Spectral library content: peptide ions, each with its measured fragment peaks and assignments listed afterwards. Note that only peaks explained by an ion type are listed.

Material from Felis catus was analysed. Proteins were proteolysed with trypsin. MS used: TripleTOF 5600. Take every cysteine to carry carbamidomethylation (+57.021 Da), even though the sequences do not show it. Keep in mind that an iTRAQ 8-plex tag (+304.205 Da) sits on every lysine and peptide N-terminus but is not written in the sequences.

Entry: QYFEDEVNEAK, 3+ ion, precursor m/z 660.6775
102.056 8% Imm-E,
136.078 18% Imm-Y,
244.090 6% internal NE,
245.077 19% internal ED,
277.120 6% internal FE,
305.214 18% whole tag,
405.280 5% a1,
433.271 100% b1,
451.317 49% y1,
522.352 30% y2,
555.207 5% internal YFED,
568.333 21% a2,
596.335 43% b2,
633.390 9% y3-H2O,
651.406 13% y3,
743.404 15% b3,
765.445 5% y4,
872.444 15% b4,
970.438 5% b5-NH3,
987.467 45% b5,
1116.511 26% b6
Chance of being right: 99%

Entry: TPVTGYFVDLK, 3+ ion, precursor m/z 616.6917
136.075 90% Imm-Y,
169.133 10% internal PV-CO,
197.127 6% internal PV,
201.123 9% internal VT,
305.208 22% whole tag,
362.168 7% internal FVD,
406.254 97% b1,
451.313 100% y1,
485.294 9% b2-H2O,
503.310 6% b2,
564.397 39% y2,
574.379 10% a3,
602.371 39% b3,
679.423 44% y3,
703.420 14% b4,
742.432 29% b5-H2O,
760.443 77% b5,
760.476 11% y4-H2O,
778.485 19% y4,
895.512 22% a6,
923.525 16% b6,
1070.563 6% b7
Chance of being right: 99%

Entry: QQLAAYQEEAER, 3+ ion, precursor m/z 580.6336
101.072 11% Imm-Q,
136.075 45% Imm-Y,
158.092 7% y1-NH3,
175.119 32% y1,
201.086 5% internal EA,
304.163 15% y2,
305.210 16% whole tag,
358.177 5% y3-NH3,
375.204 13% y3,
433.271 79% b1,
504.241 19% y4,
533.335 11% a2,
561.327 100% b2,
674.417 7% b3,
744.310 15% y6-NH3,
745.448 17% b4,
761.341 20% y6,
816.489 14% b5,
924.410 19% y7,
978.420 5% y8-NH3,
995.438 14% y8,
1066.465 8% y9
Chance of being right: 99%